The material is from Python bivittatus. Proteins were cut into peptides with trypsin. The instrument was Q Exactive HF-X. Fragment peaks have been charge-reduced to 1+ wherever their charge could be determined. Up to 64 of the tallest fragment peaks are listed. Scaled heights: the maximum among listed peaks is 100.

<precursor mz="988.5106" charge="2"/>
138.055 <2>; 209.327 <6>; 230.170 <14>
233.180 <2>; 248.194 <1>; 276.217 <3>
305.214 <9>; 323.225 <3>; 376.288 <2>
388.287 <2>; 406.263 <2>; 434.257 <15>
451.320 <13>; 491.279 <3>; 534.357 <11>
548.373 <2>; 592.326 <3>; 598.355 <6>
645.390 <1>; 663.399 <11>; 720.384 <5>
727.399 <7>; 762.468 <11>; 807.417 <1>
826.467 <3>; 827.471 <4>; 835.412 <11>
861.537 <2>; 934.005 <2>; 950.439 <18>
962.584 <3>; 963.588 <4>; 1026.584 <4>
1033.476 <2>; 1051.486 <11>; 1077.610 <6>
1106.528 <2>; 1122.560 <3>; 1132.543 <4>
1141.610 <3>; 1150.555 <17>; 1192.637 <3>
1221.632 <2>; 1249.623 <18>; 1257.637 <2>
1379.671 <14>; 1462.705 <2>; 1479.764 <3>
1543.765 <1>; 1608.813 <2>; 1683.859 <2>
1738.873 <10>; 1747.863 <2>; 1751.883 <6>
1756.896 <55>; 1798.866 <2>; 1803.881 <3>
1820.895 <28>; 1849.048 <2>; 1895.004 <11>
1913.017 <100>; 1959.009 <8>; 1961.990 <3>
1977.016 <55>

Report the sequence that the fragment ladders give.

Precursor neutral mass is 1975.007 Da (m/z 988.5106, charge state 2+).

The y series is read from the C-terminus and starts from water plus a proton (19.018):
y1 451.320: +432.302 = K(+304.21)
y2 598.355: +147.035 = M(+15.99)
y3 727.399: +129.044 = E
y4 826.467: +99.068 = V
y6 1026.584: +200.117 = possibly L/I + S, or T + V (order not shown)
y7 1141.610: +115.026 = D
Between the last y ion and the whole peptide (MH+): 834.40 = an open gap

b ladder from the N-terminus, baseline proton = 1.007:
b1 434.257: +433.250 = E with the terminal +304.21
b2 491.279: +57.022 = G
b3 592.326: +101.047 = T
b4 720.384: +128.058 = Q
b5 835.412: +115.028 = D
b6 950.439: +115.027 = D
b7 1051.486: +101.047 = T
b8 1150.555: +99.069 = V
b9 1249.623: +99.068 = V
Remaining mass between the last b ion and MH+ - H2O: 708.38 = an open gap

Peptide matched to the spectrum: [TMTpro]-EGTQDDTVVEM[Oxidation]K[TMTpro], computed mass 1975.007 Da.

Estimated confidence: high
Annotated peaks:
- 1249.623: b9
- 950.439: b6
- 1150.555: b8
- 434.257: b1
- 451.320: y1
- 663.399: y3-64
- 835.412: b5
- 762.468: y4-64
- 1051.486: b7
- 534.357: y2-64
- 305.214: whole tag
- 727.399: y3
- 1077.610: y7-64
- 598.355: y2
- 720.384: b4
- 1026.584: y6
- 1132.543: b8-18
- 1192.637: y8-64
- 592.326: b3
- 1122.560: a8
- 962.584: y6-64
- 491.279: b2
- 826.467: y4
- 1141.610: y7
- 406.263: a1
- 1221.632: a9
- 1033.476: b7-18
- 861.537: y5-64
- 807.417: a5